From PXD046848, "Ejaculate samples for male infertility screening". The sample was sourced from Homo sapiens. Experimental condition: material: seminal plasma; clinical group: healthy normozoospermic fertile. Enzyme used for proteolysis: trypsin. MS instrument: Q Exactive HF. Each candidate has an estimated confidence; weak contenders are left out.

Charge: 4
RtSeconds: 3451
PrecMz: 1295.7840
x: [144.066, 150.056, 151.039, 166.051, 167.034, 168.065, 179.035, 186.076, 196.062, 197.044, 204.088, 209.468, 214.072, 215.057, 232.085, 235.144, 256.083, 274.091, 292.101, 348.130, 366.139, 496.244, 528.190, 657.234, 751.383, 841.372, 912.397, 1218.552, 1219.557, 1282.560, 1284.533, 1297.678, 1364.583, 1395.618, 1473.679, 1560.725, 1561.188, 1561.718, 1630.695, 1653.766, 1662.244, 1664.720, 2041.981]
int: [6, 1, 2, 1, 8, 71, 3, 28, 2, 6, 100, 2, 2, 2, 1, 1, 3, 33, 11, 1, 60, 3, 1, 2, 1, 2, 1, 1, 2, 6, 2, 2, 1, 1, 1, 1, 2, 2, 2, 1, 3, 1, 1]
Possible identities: unassigned